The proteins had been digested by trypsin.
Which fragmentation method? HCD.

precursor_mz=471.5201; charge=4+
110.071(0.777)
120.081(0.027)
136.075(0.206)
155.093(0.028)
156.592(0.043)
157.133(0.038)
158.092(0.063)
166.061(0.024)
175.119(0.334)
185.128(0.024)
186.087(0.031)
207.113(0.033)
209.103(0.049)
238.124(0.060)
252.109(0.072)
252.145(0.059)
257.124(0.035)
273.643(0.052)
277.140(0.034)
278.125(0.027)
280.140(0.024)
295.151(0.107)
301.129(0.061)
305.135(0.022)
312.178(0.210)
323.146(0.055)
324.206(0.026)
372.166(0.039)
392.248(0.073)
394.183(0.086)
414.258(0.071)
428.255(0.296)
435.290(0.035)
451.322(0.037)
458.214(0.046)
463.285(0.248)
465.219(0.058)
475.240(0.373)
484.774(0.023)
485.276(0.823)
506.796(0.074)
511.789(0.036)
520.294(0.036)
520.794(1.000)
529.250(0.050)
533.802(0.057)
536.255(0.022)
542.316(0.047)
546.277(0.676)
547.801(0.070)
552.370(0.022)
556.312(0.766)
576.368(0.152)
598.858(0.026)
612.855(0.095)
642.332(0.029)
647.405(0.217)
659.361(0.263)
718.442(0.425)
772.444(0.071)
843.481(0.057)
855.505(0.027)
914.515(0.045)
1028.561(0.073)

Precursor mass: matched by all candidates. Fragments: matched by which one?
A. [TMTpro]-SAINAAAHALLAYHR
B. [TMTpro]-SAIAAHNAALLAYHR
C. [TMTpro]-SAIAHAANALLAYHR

B. Matched b and y ions by option: 16 for A, 23 for B and 20 for C.

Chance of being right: 99%
Fragment annotation:
- 110.071: imm. H
- 136.075: imm. Y
- 156.592: y2++
- 157.133: int(AI-CO)
- 158.092: y1-NH3
- 175.119: y1
- 185.128: int(AI)
- 186.087: int(NA)
- 209.103: int(AH)
- 238.124: y3++
- 252.109: int(HN)
- 257.124: int(NAA)
- 273.643: y4++
- 280.140: int(AAH)
- 295.151: y2-NH3
- 301.129: int(YH)
- 312.178: y2
- 323.146: int(AHN)
- 372.166: int(AYH)
- 392.248: b1
- 394.183: int(AAHN)
- 428.255: b6++
- 435.290: a2
- 458.214: y3-NH3
- 463.285: b2
- 475.240: y3
- 485.276: b7++
- 511.789: b8-H2O++
- 520.794: b8++
- 529.250: y4-NH3
- 546.277: y4
- 547.801: b9-NH3++
- 556.312: b9++
- 576.368: b3
- 612.855: b10++
- 642.332: y5-NH3
- 647.405: b4
- 659.361: y5
- 718.442: b5
- 772.444: y6
- 843.481: y7
- 855.505: b6
- 914.515: y8
- 1028.561: y9